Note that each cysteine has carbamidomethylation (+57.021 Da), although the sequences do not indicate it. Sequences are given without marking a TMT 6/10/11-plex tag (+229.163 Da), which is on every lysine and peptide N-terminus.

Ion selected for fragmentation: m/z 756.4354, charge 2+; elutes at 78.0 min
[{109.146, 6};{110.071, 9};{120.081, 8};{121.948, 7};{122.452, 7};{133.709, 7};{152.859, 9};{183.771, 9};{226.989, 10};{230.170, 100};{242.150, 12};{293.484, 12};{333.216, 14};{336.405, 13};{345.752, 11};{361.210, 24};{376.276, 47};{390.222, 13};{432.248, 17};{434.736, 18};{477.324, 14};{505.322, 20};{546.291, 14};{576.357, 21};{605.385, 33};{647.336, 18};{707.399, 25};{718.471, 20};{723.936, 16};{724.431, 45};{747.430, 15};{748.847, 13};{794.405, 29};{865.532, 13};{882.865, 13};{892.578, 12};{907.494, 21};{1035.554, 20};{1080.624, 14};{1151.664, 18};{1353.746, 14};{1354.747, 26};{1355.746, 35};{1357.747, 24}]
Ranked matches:
1. MANTFIQTK (confidence 0.99)
Mods: only the fixed ones
Calculated monoisotopic mass: 1510.8583 Da
Mass error: -1.4 ppm
Share of listed intensity explained: 53%
Cleavages seen: 8 of 8
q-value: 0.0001
Protein: Inter-alpha-trypsin inhibitor heavy chain 2 (ITIH2, A0ABI7Y5K4)
Protein's organism: Felis catus
Precursor neutral mass: 1510.856 Da
Residues the ladder does not order: none
Fragment ions:
cleaved tag: 230.170
y1: 376.276
y3: 605.385
b5: 794.405
b1: 361.210
b6: 907.494
b7: 1035.554
y4: 718.471
y8: 1151.664
b4: 647.336
b2: 432.248
parent-H2O^2: 747.430
b3: 546.291
y2: 477.324
a1: 333.216
y7: 1080.624
y5: 865.532
int. IQ: 242.150
F immonium: 120.081

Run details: In terms of species, the sample is from Felis catus. Conditions of this sample: material: kidney medulla. Protease used: trypsin. Recorded on Orbitrap Fusion Lumos.